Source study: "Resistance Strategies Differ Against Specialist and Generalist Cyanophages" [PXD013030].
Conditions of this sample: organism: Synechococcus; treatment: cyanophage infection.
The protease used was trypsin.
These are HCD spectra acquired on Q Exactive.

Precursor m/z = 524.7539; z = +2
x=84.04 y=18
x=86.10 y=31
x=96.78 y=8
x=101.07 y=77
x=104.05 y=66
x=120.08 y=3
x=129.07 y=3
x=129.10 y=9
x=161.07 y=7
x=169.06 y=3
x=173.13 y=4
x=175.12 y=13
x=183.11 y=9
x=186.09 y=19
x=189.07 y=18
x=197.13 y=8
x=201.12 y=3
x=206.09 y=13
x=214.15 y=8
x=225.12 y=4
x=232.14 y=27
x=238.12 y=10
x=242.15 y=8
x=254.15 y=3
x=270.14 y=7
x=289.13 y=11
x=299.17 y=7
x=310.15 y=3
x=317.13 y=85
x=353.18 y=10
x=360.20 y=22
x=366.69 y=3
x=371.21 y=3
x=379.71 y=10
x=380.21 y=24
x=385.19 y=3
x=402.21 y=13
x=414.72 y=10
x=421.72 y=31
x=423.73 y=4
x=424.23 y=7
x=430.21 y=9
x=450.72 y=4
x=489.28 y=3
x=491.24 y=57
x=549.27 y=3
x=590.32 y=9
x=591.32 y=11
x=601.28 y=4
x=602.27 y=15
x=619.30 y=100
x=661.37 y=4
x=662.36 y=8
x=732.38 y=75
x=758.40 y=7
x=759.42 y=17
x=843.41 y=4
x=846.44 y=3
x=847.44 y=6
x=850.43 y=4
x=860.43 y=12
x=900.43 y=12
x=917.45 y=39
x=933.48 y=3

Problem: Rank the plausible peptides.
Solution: MGQIQMQGR (99%)

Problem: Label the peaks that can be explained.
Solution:
ion	m/z
imm. Q-NH3	84.04
imm. L/I	86.10
imm. Q	101.07
imm. M	104.05
a2+	161.07
y1+	175.12
GQ internal	186.09
b2+	189.07
QI-CO internal	214.15
y2+	232.14
QI internal	242.15
a3+	289.13
GQI internal	299.17
y5++	310.15
b3+	317.13
y3+	360.20
y6++	366.69
a4+	402.21
b4+	430.21
y8-NH3++	450.72
y4+	491.24
y5-NH3+	602.27
y5+	619.30
y6+	732.38
y7-NH3+	843.41
y7+	860.43
y8-NH3+	900.43
y8+	917.45

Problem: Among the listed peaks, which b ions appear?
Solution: b2, b3 and b4.

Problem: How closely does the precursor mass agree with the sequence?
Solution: m/z (calc) = 524.7550; error = -2.0 ppm.